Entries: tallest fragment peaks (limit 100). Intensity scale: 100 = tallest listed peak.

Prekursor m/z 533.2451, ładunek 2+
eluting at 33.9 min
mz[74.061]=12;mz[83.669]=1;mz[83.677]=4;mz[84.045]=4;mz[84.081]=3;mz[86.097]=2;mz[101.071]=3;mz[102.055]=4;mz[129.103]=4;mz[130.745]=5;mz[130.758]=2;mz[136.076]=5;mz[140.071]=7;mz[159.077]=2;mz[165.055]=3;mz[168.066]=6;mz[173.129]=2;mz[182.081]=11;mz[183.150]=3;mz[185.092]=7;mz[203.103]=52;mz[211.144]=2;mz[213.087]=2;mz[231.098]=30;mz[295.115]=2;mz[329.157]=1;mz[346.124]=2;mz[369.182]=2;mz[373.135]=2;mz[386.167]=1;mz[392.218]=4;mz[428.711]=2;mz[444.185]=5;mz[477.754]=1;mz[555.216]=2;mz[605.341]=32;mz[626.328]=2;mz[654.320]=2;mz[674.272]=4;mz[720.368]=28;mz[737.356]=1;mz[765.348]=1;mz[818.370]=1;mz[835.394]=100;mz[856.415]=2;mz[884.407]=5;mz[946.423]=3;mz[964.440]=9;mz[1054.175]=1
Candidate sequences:
  TEDDGRPIY (confidence 0.99)
Formula: C45H68N12O18
Calculated monoisotopic mass: 1064.4775 Da
Error: -1.7 ppm
Explained intensity: 82%
Cleavages seen: 7 of 8
Protein match: Non-structural maintenance of chromosomes element 1 homolog (NSMCE1, Q8WV22)
Protein positions: 76-84
Precursor neutral mass: 1064.476 Da
What each peak is: a1 74.061 | imm(E-H2O) 84.045 | imm(L/I) 86.097 | imm(E) 102.055 | imm(Y) 136.076 | y1 182.081 | PI-CO internal 183.150 | a2 203.103 | PI internal 211.144 | b2-H2O 213.087 | b2 231.098 | DGR internal 329.157 | b3 346.124 | b7^2+ 386.167 | y3 392.218 | DDGR internal 444.185 | y5 605.341 | b6 674.272 | y6 720.368 | y7-NH3 818.370 | y7 835.394 | a8 856.415 | b8 884.407 | y8-H2O 946.423 | y8 964.440

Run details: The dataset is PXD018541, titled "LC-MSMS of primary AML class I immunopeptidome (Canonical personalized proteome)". The sample material stems from Homo sapiens. The sample: material: leukemic blasts; clinical group: acute myeloid leukemia; extract: MHC class I peptides. Take into account that no protease digestion was applied to these peptides. The mass spectrometer used for acquisition was Q Exactive HF.